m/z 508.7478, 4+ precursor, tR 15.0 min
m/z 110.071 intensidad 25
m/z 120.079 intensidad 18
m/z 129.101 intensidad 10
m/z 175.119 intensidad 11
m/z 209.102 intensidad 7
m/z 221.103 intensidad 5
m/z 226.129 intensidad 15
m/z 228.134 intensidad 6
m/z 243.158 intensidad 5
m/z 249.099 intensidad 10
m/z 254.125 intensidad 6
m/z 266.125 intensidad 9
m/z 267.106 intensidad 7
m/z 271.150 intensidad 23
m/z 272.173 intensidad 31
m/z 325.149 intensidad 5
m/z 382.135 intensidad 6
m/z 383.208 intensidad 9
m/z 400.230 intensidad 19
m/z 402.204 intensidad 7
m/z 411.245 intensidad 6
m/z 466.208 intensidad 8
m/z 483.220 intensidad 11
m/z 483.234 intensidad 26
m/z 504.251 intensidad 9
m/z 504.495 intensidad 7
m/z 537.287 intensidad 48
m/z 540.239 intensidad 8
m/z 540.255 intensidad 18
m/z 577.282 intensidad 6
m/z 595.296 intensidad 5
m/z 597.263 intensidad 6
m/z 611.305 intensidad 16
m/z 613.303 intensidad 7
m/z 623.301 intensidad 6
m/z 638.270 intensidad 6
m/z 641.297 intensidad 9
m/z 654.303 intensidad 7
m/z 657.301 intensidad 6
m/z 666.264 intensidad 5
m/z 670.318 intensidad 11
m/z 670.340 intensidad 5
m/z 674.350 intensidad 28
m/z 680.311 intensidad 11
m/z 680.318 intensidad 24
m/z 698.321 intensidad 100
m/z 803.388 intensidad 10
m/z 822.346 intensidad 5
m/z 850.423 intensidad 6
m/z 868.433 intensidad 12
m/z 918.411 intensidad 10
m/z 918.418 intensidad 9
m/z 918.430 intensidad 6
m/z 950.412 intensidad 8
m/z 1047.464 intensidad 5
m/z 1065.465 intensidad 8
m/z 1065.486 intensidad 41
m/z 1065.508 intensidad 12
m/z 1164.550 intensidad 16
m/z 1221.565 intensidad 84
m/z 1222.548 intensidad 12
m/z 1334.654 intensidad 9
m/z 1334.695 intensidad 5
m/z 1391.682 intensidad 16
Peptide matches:
  RNPDGTGLGVFDEHHQPR - 0.99
Modified residues: none | Formula: C86H130N30O28 | Calculated monoisotopic mass: 2030.9671 Da | Mass error: -2.5 ppm | Share of listed intensity explained: 79% | Bond coverage: 15 of 17 | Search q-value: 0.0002 | Order not fixed by the main ion series: R1-N2, P3-D4
Fragment ions: {"110.071": "imm H", "120.079": "imm F", "175.119": "y1", "228.134": "int. GLG", "243.158": "a2", "249.099": "int. EH-H2O", "254.125": "b2-NH3", "266.125": "int. HQ", "267.106": "int. EH", "271.150": "b2", "272.173": "y2", "382.135": "int. DEH", "383.208": "y3-NH3", "400.230": "y3", "402.204": "y6++", "466.208": "b4-NH3", "483.234": "b4", "504.251": "precursor-H2O++++", "504.495": "precursor-NH3++++", "537.287": "y4", "540.255": "b5", "611.305": "y10++", "613.303": "a6", "623.301": "b6-H2O", "641.297": "b6", "670.318": "a7", "674.350": "y5", "680.311": "b7-H2O", "698.321": "b7", "803.388": "y6", "850.423": "b9-H2O", "868.433": "b9", "918.418": "y7", "1047.464": "y8-H2O", "1065.486": "y8", "1164.550": "y9", "1221.565": "y10", "1222.548": "y10 isotope", "1334.654": "y11", "1391.682": "y12"}

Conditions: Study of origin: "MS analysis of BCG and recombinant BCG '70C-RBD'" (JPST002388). The sample: organism: Mycobacterium bovis BCG; medium: Sauton medium; extract: SDS-PAGE gel band, in-gel trypsin digest. Protease: trypsin. The peptides were measured on TripleTOF 5600.